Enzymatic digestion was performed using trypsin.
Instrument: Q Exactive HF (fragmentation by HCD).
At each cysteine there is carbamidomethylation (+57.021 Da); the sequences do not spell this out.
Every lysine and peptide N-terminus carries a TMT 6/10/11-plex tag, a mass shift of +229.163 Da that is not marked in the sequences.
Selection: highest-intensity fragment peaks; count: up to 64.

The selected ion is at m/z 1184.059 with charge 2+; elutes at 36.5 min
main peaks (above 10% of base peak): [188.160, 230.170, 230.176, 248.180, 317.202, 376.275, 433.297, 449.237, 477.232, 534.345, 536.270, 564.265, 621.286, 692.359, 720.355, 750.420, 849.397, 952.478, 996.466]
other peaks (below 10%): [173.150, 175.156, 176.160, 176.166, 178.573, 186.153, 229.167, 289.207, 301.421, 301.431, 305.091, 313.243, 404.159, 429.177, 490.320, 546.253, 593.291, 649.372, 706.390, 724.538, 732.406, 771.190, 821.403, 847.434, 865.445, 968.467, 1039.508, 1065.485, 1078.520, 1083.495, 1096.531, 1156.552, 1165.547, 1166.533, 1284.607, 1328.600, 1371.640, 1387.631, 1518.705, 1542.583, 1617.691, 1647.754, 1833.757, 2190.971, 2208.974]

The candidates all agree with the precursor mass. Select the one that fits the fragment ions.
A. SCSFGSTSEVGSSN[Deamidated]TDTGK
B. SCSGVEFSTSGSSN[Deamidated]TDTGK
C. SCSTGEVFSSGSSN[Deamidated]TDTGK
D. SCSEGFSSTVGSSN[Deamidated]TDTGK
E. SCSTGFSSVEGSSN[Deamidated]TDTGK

Choose B, SCSGVEFSTSGSSN[Deamidated]TDTGK. Looking at matched b and y ions, we get 15 for A, 24 for B, 15 for C, 15 for D and 15 for E.

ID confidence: 99%
Assignments:
m/z 230.170: intact tag
m/z 289.207: a1+
m/z 305.091: int CSG
m/z 317.202: b1+
m/z 376.275: y1+
m/z 404.159: int CSGV
m/z 433.297: y2+
m/z 449.237: a2+
m/z 477.232: b2+
m/z 534.345: y3+
m/z 536.270: a3+
m/z 546.253: b3-H2O+
m/z 564.265: b3+
m/z 593.291: a4+
m/z 621.286: b4+
m/z 649.372: y4+
m/z 692.359: a5+
m/z 720.355: b5+
m/z 732.406: y5-H2O+
m/z 750.420: y5+
m/z 821.403: a6+
m/z 847.434: y6-H2O+
m/z 849.397: b6+
m/z 865.445: y6+
m/z 952.478: y7+
m/z 968.467: a7+
m/z 996.466: b7+
m/z 1039.508: y8+
m/z 1065.485: b8-H2O+
m/z 1078.520: y9-H2O+
m/z 1083.495: b8+
m/z 1096.531: y9+
m/z 1165.547: y10-H2O+
m/z 1166.533: b9-H2O+
m/z 1284.607: y11+
m/z 1328.600: b11+
m/z 1371.640: y12+
m/z 1518.705: y13+
m/z 1617.691: b14+
m/z 1647.754: y14+
m/z 1833.757: b16+